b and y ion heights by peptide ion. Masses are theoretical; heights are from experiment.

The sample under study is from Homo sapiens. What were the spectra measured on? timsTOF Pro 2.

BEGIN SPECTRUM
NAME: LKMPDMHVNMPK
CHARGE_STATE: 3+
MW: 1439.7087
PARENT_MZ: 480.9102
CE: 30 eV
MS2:
(242.186) 34 [b2] | (244.166) 20 [y2] | (373.227) 33 [b3] | (427.207) 48 [b7++]
(428.712) 71 [y7++] | (476.741) 30 [b8++] | (486.225) 49 [y8++] | (489.249) 23 [y4]
(533.762) 73 [b9++] | (534.752) 100 [y9++] | (585.307) 16 [b5] | (588.317) 31 [y5]
(600.272) 71 [y10++] | (664.320) 43 [y11++] | (725.376) 29 [y6] | (856.417) 22 [y7]
(952.474) 11 [b8] | (971.444) 45 [y8] | (1068.496) 40 [y9] | (1199.537) 23 [y10]
END SPECTRUM

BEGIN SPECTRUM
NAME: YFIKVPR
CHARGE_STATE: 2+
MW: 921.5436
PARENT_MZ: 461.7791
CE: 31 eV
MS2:
(272.172) 21 [y2] | (311.139) 17 [b2] | (371.240) 46 [y3] | (499.335) 61 [y4]
(612.419) 100 [y5] | (651.386) 28 [b5] | (759.488) 54 [y6]
END SPECTRUM

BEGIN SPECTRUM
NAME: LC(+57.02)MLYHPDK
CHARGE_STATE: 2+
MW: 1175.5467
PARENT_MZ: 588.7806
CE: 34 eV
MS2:
(262.140) 49 [y2] | (274.122) 25 [b2] | (359.193) 53 [y3] | (405.162) 91 [b3]
(496.251) 40 [y4] | (659.315) 100 [y5] | (772.399) 76 [y6] | (818.369) 29 [b6]
(903.439) 92 [y7] | (915.422) 37 [b7] | (1030.448) 35 [b8] | (1063.470) 36 [y8]
END SPECTRUM

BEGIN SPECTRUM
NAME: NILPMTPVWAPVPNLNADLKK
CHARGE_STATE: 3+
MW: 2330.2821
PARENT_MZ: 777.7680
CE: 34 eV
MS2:
(228.134) 33 [b2] | (341.218) 71 [b3] | (506.793) 46 [y9++] | (604.854) 31 [y11++]
(640.372) 5 [y12++] | (670.359) 28 [b6] | (688.399) 20 [y6] | (733.412) 47 [y13++]
(831.472) 38 [y15++] | (881.996) 34 [y16++] | (947.516) 43 [y17++] | (996.043) 100 [y18++]
(1012.579) 19 [y9] | (1052.560) 27 [b9] | (1052.585) 41 [y19++] | (1123.597) 26 [b10]
(1208.700) 20 [y11] | (1319.718) 19 [b12]
END SPECTRUM

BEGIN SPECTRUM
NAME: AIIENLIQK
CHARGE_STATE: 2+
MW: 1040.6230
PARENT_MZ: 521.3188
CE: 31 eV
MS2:
(275.171) 36 [y2] | (388.255) 24 [y3] | (427.255) 22 [b4] | (501.340) 18 [y4]
(541.298) 21 [b5] | (615.382) 32 [y5] | (654.382) 22 [b6] | (744.425) 48 [y6]
(857.509) 100 [y7]
END SPECTRUM